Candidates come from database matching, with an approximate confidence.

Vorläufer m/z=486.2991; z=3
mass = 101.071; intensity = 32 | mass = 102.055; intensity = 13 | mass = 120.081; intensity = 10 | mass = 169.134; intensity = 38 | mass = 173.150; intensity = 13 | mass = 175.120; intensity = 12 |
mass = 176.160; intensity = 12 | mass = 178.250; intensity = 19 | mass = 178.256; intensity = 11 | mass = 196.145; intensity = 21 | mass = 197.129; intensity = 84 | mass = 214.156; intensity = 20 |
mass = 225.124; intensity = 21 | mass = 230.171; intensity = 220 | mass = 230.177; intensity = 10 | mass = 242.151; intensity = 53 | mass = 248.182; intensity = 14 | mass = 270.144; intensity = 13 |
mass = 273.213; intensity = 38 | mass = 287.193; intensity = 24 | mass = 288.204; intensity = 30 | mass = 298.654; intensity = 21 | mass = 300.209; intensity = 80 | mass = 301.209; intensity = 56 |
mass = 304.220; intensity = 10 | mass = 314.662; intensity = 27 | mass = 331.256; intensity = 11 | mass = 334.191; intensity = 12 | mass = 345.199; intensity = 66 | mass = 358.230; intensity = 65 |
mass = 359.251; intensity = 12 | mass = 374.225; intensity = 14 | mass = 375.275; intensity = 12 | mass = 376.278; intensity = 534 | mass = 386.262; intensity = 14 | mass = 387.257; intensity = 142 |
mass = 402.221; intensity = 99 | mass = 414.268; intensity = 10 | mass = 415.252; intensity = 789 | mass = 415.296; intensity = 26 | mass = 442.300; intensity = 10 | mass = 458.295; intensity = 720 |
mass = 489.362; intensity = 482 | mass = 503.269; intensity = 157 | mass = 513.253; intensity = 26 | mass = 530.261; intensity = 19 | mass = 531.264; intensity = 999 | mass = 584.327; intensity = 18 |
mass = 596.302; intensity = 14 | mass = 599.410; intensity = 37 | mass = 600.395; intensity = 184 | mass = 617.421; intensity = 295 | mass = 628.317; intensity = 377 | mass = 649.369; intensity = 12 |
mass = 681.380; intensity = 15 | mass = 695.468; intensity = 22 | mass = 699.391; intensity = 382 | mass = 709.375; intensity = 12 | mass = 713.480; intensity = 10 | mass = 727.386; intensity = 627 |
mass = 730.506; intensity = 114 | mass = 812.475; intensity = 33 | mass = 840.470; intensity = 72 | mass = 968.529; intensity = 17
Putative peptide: [+229.1629]-DGEPVIQLK[+229.1629]
Confidence in the match: 99%
Mods: a TMT 6/10/11-plex tag on the N-terminus and a TMT 6/10/11-plex tag on K9 | Molecular formula: C60[13C]8H115N13[15N]2O19 | Monoisotopic mass: 1455.8703 Da | Precursor mass error: +3.6 ppm | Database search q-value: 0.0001 | Protein match: Swt1-like HEPN domain-containing protein (Dhaf_0639, B8FV58) | Species: Desulfitobacterium hafniense | Residues the ladder does not order: none
Peak annotations:
mass = 101.071; intensity = 32; annotation = imm. Q | mass = 102.055; intensity = 13; annotation = imm. E | mass = 120.081; intensity = 10; annotation = unknown | mass = 169.134; intensity = 38; annotation = internal PV-CO | mass = 173.150; intensity = 13; annotation = unknown | mass = 175.120; intensity = 12; annotation = unknown |
mass = 176.160; intensity = 12; annotation = unknown | mass = 178.250; intensity = 19; annotation = unknown | mass = 178.256; intensity = 11; annotation = unknown | mass = 196.145; intensity = 21; annotation = unknown | mass = 197.129; intensity = 84; annotation = internal PV | mass = 214.156; intensity = 20; annotation = internal IQ-CO |
mass = 225.124; intensity = 21; annotation = unknown | mass = 230.171; intensity = 220; annotation = tag ion | mass = 230.177; intensity = 10; annotation = unknown | mass = 242.151; intensity = 53; annotation = internal IQ | mass = 248.182; intensity = 14; annotation = unknown | mass = 270.144; intensity = 13; annotation = unknown |
mass = 273.213; intensity = 38; annotation = unknown | mass = 287.193; intensity = 24; annotation = unknown | mass = 288.204; intensity = 30; annotation = unknown | mass = 298.654; intensity = 21; annotation = unknown | mass = 300.209; intensity = 80; annotation = unknown | mass = 301.209; intensity = 56; annotation = unknown |
mass = 304.220; intensity = 10; annotation = unknown | mass = 314.662; intensity = 27; annotation = unknown | mass = 331.256; intensity = 11; annotation = unknown | mass = 334.191; intensity = 12; annotation = unknown | mass = 345.199; intensity = 66; annotation = b1 | mass = 358.230; intensity = 65; annotation = unknown |
mass = 359.251; intensity = 12; annotation = y1-NH3 | mass = 374.225; intensity = 14; annotation = a2 | mass = 375.275; intensity = 12; annotation = unknown | mass = 376.278; intensity = 534; annotation = y1 | mass = 386.262; intensity = 14; annotation = unknown | mass = 387.257; intensity = 142; annotation = unknown |
mass = 402.221; intensity = 99; annotation = b2 | mass = 414.268; intensity = 10; annotation = unknown | mass = 415.252; intensity = 789; annotation = unknown | mass = 415.296; intensity = 26; annotation = unknown | mass = 442.300; intensity = 10; annotation = unknown | mass = 458.295; intensity = 720; annotation = unknown |
mass = 489.362; intensity = 482; annotation = y2 | mass = 503.269; intensity = 157; annotation = a3 | mass = 513.253; intensity = 26; annotation = b3-H2O | mass = 530.261; intensity = 19; annotation = unknown | mass = 531.264; intensity = 999; annotation = b3 | mass = 584.327; intensity = 18; annotation = unknown |
mass = 596.302; intensity = 14; annotation = unknown | mass = 599.410; intensity = 37; annotation = y3-H2O | mass = 600.395; intensity = 184; annotation = y3-NH3 | mass = 617.421; intensity = 295; annotation = y3 | mass = 628.317; intensity = 377; annotation = b4 | mass = 649.369; intensity = 12; annotation = unknown |
mass = 681.380; intensity = 15; annotation = unknown | mass = 695.468; intensity = 22; annotation = unknown | mass = 699.391; intensity = 382; annotation = a5 | mass = 709.375; intensity = 12; annotation = b5-H2O | mass = 713.480; intensity = 10; annotation = y4-NH3 | mass = 727.386; intensity = 627; annotation = b5 |
mass = 730.506; intensity = 114; annotation = y4 | mass = 812.475; intensity = 33; annotation = a6 | mass = 840.470; intensity = 72; annotation = b6 | mass = 968.529; intensity = 17; annotation = b7

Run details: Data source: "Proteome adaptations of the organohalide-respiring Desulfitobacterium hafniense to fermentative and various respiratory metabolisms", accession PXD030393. The sample comes from Desulfitobacterium hafniense DCB-2. Sample conditions: strain: DCB-2; material: cells; extract: OFF-Gel peptide fraction; fraction: 01. Digestion: trypsin. Tandem mass spectra were obtained on Orbitrap Fusion Lumos by means of HCD fragmentation.